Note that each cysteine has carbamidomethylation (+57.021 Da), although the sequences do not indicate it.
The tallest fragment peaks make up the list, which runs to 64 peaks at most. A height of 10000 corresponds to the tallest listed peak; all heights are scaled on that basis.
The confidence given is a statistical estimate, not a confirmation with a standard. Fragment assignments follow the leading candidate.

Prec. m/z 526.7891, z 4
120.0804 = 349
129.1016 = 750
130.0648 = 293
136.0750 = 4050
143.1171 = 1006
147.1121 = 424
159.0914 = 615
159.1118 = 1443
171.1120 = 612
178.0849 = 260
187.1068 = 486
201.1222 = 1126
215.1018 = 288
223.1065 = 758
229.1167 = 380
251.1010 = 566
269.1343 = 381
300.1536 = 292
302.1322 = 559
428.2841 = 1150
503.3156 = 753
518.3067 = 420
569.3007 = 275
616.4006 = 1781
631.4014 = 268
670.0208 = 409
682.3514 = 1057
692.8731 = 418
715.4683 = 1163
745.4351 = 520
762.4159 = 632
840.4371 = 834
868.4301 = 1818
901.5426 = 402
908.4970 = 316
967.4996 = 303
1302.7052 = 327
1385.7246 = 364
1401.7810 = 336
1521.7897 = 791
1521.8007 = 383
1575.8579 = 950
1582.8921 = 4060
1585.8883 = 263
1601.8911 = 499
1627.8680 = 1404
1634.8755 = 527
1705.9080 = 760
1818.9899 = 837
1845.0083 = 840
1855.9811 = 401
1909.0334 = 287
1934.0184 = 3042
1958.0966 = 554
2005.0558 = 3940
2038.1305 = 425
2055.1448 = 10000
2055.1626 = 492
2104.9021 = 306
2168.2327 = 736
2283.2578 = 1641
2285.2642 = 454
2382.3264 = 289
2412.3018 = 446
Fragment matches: 518.3067 (y4), 745.4351 (y6), 908.4970 (y7), 692.8731 (y11²⁺), 1521.8007 (y12), 1634.8755 (y13), 1705.9080 (y14), 1818.9899 (y15), 1934.0184 (y16), 2005.0558 (y17), 171.1120 (b2), 143.1171 (a2), 300.1536 (internal ADI), 136.0750 (imm(Y))
Candidate: VADIALHYANKYNIMLVR
Match confidence: 99%
PTMs: none | Theoretical neutral mass: 2103.1299 Da | Share of listed intensity explained: 27% | Observed mass: 2103.127 Da | Order not shown by the fragments: Y8-K11, N13-I14, M15-R18

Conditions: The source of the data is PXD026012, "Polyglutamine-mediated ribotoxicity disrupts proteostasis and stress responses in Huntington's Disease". Organisms in this study: Homo sapiens and Mus musculus. The study asks how polyglutamine-expanded huntingtin disrupts translation, leading to ribosome pausing, collisions and eIF5A depletion in Huntington's disease models. Proteomics was done on isolated polysomes, including RNase-digested polysomes, and on detergent-resistant aggregate fractions from HD mouse brain and cultured cells. The sample: method: HCD, Orbitrap MS/MS peak list (MaxQuant). The sample was digested using trypsin. Note that fragments of known charge are reported as if singly charged.